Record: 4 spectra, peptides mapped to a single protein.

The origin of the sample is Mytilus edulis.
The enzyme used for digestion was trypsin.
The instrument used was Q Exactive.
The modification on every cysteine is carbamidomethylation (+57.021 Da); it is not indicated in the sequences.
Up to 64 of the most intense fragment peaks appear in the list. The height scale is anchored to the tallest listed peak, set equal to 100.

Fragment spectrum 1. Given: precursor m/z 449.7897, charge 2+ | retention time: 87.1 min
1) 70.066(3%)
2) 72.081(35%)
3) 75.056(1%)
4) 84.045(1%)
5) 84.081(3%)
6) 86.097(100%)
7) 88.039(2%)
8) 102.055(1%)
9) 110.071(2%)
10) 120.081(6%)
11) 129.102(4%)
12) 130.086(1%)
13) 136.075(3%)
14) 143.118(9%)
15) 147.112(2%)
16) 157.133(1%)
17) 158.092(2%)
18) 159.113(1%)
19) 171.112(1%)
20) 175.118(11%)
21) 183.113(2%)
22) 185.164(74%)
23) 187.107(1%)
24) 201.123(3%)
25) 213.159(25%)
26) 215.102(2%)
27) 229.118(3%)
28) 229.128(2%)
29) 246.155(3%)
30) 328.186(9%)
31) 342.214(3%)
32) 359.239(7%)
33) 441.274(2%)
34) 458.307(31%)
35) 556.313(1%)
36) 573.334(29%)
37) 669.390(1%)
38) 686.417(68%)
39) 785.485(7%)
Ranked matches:
* LVLDVIAR (confidence 0.99)
Matched peaks: 72.081 [Imm-V], 86.097 [Imm-L/I], 88.039 [Imm-D], 158.092 [y(1)-NH3], 175.118 [y(1)], 185.164 [a(2)], 187.107 [int. DV-CO], 201.123 [int. LD-CO], 213.159 [b(2)], 215.102 [int. DV], 229.118 [int. LD], 229.128 [y(2)-NH3], 246.155 [y(2)], 328.186 [int. VLD], 342.214 [y(3)-NH3], 359.239 [y(3)], 441.274 [b(4)], 458.307 [y(4)], 556.313 [y(5)-NH3], 573.334 [y(5)], 669.390 [y(6)-NH3], 686.417 [y(6)], 785.485 [y(7)]

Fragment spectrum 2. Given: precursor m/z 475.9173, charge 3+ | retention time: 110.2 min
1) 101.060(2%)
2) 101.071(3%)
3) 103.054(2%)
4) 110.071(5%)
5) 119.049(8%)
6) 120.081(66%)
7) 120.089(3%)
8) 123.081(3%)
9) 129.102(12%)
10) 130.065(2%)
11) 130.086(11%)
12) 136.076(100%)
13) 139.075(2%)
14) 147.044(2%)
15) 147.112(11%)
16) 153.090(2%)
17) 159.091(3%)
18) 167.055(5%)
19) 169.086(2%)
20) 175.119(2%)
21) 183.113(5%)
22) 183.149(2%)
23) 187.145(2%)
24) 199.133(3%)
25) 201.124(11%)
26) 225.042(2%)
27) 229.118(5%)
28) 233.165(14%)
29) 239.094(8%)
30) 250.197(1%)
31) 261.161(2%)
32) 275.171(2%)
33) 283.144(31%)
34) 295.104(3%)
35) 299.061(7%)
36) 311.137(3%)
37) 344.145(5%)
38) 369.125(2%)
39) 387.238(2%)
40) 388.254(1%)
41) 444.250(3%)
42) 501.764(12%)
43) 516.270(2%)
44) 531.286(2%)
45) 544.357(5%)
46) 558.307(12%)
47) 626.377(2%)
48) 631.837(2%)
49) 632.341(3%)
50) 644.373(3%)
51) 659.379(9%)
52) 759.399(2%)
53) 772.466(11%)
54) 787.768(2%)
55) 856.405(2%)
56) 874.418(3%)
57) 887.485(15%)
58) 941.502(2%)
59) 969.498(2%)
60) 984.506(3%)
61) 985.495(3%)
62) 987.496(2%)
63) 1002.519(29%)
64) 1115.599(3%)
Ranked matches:
* YFLDDLDRLGAK (confidence 0.99)
Matched peaks: 120.081 [Imm-F], 129.102 [y(1)-H2O], 130.086 [y(1)-NH3], 136.076 [Imm-Y], 147.112 [y(1)], 201.124 [y(2)-NH3], 229.118 [int. LD], 233.165 [int. FL-CO], 261.161 [int. FL], 275.171 [y(3)], 283.144 [a(2)], 311.137 [b(2)], 344.145 [int. LDD], 388.254 [y(4)], 444.250 [y(8)²⁺], 501.764 [y(9)²⁺], 544.357 [y(5)], 558.307 [y(10)²⁺], 631.837 [y(11)²⁺], 632.341 [y(11)²⁺ iso1], 659.379 [y(6)], 772.466 [y(7)], 887.485 [y(8)], 984.506 [y(9)-H2O], 985.495 [y(9)-NH3], 1002.519 [y(9)], 1115.599 [y(10)]

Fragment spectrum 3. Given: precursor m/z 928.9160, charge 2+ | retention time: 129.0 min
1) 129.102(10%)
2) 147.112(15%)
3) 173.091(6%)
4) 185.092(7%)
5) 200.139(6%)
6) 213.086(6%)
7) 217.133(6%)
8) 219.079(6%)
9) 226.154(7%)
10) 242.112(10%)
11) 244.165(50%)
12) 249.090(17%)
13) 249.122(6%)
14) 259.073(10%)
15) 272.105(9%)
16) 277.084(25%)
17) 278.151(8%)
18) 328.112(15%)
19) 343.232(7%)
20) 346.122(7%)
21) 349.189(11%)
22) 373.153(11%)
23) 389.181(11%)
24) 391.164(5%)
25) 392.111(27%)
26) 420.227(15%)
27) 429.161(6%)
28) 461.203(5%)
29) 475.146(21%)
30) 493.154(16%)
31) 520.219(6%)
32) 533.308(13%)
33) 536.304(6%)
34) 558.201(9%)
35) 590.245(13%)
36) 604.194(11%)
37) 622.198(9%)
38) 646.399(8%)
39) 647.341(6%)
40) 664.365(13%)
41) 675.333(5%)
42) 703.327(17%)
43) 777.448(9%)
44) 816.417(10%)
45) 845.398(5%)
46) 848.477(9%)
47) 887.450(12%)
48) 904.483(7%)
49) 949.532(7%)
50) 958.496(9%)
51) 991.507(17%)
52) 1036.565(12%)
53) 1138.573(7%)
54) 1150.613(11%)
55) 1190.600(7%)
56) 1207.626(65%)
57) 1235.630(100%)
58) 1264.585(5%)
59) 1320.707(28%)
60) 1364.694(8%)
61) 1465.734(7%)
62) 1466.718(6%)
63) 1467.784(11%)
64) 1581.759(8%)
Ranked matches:
* M[+15.9949]EDTEPFSEELLAAMK (confidence 0.99)
Matched peaks: 129.102 [y(1)-H2O], 147.112 [y(1)], 213.086 [b(2)-CH4SO], 249.090 [a(2)], 259.073 [b(2)-H2O], 277.084 [b(2)], 278.151 [y(2)], 328.112 [b(3)-CH4SO], 346.122 [int. EDT], 349.189 [y(3)], 392.111 [b(3)], 420.227 [y(4)], 429.161 [b(4)-CH4SO], 461.203 [int. EPFS], 475.146 [b(4)-H2O], 493.154 [b(4)], 533.308 [y(5)], 558.201 [b(5)-CH4SO], 590.245 [int. PFSEE], 604.194 [b(5)-H2O], 622.198 [b(5)], 646.399 [y(6)], 703.327 [int. PFSEEL], 887.450 [y(8)-NH3], 904.483 [y(8)], 991.507 [y(9)], 1138.573 [y(10)], 1235.630 [y(11)], 1465.734 [y(13)]
Another precursor seems to contribute: MSATFIGNSTAIQELFK (2+, m/z 929.48): 219.079 [b(2)], 391.164 [b(4)], 536.304 [y(4)], 664.365 [y(5)], 777.448 [y(6)], 949.532 [y(8)], 1036.565 [y(9)], 1207.626 [y(11)], 1320.707 [y(12)], 1467.784 [y(13)]

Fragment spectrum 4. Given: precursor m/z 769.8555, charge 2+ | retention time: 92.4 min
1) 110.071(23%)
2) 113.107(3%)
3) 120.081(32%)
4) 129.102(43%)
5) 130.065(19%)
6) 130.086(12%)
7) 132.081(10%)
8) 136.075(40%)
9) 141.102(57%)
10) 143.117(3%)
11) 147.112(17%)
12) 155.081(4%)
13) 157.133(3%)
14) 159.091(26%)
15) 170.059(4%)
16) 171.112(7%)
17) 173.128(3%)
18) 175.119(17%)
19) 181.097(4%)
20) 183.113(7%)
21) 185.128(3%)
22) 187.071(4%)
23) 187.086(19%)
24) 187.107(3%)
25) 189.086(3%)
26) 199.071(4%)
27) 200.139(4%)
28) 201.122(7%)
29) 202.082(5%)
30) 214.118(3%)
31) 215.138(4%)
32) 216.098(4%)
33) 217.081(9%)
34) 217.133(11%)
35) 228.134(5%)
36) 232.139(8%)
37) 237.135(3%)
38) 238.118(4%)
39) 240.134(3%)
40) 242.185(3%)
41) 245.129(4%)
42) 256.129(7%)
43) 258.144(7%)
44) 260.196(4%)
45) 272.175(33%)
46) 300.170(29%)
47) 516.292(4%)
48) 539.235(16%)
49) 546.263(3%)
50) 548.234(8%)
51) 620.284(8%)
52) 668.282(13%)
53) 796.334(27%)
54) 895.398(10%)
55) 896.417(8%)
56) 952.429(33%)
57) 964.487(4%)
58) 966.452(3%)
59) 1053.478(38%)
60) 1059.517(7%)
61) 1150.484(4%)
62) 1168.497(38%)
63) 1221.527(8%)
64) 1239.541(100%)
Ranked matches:
* LWADTGVQECFGR (confidence 0.99)
Matched peaks: 120.081 [Imm-F], 159.091 [Imm-W], 175.119 [y(1)], 187.071 [int. AD], 189.086 [int. DT-CO], 199.071 [int. DT-H2O], 200.139 [int. VQ-CO], 217.081 [int. DT], 228.134 [int. VQ], 232.139 [y(2)], 240.134 [int. TGV-H2O], 258.144 [int. TGV], 272.175 [a(2)], 300.170 [b(2)], 539.235 [y(4)], 668.282 [y(5)], 796.334 [y(6)], 895.398 [y(7)], 952.429 [y(8)], 1053.478 [y(9)], 1150.484 [y(10)-H2O], 1168.497 [y(10)], 1221.527 [y(11)-H2O], 1239.541 [y(11)]

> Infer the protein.
GNAO (MEDL_18185, A0A8S3RAD4).

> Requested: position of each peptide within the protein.
LVLDVIAR (106-113), MEDTEPFSEELLAAMK (114-129), LWADTGVQECFGR (131-143), YFLDDLDRLGAK (155-166).

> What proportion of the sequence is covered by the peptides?
14%, that is 49 of 354 residues.